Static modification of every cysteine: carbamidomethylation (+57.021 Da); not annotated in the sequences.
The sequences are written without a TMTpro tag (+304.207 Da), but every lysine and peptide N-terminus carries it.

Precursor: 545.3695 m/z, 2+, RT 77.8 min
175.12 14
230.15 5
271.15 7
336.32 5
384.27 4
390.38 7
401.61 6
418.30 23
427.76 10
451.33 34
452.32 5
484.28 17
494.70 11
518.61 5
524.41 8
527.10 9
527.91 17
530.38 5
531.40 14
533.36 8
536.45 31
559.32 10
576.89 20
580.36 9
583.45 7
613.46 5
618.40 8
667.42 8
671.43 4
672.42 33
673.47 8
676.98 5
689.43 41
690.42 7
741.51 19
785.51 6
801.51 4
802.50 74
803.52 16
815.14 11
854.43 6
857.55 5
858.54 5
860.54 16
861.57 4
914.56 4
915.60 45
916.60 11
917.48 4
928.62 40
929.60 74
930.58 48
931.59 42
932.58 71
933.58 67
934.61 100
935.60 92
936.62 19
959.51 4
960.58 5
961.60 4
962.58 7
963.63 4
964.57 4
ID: LLSALIR 0.70; LLSAILR 0.20
Leucine and isoleucine cannot be told apart here.
Precursor neutral mass: 1088.724 Da
Fragment ions for the leading candidate: 175.12 -> y1 | 384.27 -> y3-NH3 | 390.38 -> a1 | 418.30 -> b1 | 531.40 -> b2 | 536.45 -> precursor-H2O++ | 559.32 -> y5 | 618.40 -> b3 | 671.43 -> b4-H2O | 672.42 -> y6 | 673.47 -> y6 13C | 689.43 -> b4 | 690.42 -> b4 13C | 802.50 -> b5 | 803.52 -> b5 13C | 915.60 -> b6 | 916.60 -> b6 13C

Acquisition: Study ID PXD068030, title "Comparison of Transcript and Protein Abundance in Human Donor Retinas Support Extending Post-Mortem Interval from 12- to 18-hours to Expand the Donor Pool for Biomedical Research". This one is from Homo sapiens. Conditions of this sample: material: retina (macular punch inferior to fovea); mixed in multiplex: post-mortem interval 12 h and 18 h, 7 donors; fraction: high pH fraction 35% acetonitrile. The protein sample was treated with trypsin for digestion. The instrument was Orbitrap Eclipse, and the fragmentation method was CID. Fragment m/z values are accurate only to about 0.5.